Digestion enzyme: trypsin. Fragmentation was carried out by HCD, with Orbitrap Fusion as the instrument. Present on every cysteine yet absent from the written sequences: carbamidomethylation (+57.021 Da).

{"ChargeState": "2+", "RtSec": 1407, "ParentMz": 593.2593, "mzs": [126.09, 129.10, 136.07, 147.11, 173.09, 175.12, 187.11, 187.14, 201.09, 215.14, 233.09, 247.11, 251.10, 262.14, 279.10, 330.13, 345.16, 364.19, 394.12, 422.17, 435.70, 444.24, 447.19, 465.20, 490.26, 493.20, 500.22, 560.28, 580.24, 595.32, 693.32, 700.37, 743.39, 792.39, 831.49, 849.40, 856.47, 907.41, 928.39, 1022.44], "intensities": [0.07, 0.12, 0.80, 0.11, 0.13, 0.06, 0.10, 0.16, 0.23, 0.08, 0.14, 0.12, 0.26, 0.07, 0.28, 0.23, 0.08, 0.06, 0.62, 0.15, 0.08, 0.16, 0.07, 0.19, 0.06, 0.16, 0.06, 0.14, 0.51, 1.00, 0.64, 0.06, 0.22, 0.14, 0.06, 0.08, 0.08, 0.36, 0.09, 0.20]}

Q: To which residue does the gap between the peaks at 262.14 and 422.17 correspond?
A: Measured gap 160.03 versus residue mass 160.03: a match to cysteine (C) with carbamidomethylation.

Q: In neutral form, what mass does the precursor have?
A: 1184.504 Da, the result of (m/z minus 1.00728) times 2.

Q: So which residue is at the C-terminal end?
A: K (lysine).

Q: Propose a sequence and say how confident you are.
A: YDDVLSACDK
Assignment confidence: 99%

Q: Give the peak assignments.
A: y1-18 at 129.10, Y immonium at 136.07, y1 at 147.11, a2 at 251.10, y2 at 262.14, b2 at 279.10, internal DDV at 330.13, b3 at 394.12, y3 at 422.17, y4 at 493.20, y5 at 580.24, y6 at 693.32, y7 at 792.39, y8 at 907.41, y9 at 1022.44

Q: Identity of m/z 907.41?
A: m/z 907.41 is y8: the last 8 residues (DVLSACDK), charge 1+.